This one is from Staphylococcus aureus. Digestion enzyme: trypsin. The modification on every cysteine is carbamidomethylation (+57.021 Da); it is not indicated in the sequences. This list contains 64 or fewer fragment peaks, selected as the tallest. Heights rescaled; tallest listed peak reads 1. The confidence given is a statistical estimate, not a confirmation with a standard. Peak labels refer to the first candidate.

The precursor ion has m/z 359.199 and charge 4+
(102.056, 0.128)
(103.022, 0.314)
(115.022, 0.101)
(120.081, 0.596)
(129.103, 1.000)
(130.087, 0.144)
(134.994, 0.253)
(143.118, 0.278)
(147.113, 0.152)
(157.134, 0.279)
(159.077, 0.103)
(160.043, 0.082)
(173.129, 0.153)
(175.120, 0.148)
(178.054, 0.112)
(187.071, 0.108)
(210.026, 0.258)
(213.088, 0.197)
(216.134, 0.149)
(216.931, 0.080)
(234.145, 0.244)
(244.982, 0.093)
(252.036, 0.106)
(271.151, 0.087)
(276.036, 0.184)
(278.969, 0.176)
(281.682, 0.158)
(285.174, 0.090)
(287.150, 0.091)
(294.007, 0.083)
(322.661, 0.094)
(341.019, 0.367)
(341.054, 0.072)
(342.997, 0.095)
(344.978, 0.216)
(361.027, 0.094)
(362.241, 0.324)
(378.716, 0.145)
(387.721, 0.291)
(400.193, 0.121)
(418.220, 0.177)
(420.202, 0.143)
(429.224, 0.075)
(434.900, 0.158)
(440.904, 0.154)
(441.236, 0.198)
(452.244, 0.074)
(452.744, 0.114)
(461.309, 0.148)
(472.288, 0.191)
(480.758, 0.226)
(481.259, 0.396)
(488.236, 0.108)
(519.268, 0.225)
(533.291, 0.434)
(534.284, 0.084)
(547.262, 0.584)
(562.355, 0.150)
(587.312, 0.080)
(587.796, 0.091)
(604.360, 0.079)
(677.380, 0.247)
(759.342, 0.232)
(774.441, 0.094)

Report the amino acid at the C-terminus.
Lysine, i.e. K.

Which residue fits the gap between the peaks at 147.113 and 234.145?
The two peaks differ by 87.032; this matches serine (S), residue mass 87.032.

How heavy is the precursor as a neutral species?
1432.767 Da, i.e. (m/z − 1.00728) × 4.

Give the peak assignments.
immonium E (102.056); immonium F (120.081); y1-H2O (129.103); y1-NH3 (130.087); y1 (147.113); y2-H2O (216.134); y2 (234.145); y5 2+ (281.682); y3 (362.241); y7-H2O 2+ (378.716); y7 2+ (387.721); internal RNE (400.193); internal FRN (418.220); y11 3+ (440.904); y11 3+ iso1 (441.236); y8 2+ (452.244); y4 (461.309); internal FRNE (547.262); y5 (562.355); y10 2+ (587.312); y6 (677.380); y7 (774.441)

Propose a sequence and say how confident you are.
#1 LFRNEPDTVKSK	99%

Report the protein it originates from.
Serine--tRNA ligase (serS, P61083), residues 6 to 17.

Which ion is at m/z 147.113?
The signal at m/z 147.113 is annotated y1: the last residue (K), charge 1+.

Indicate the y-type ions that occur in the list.
y1, y2, y3, y4, y5, y6, y7, y8, y10 and y11.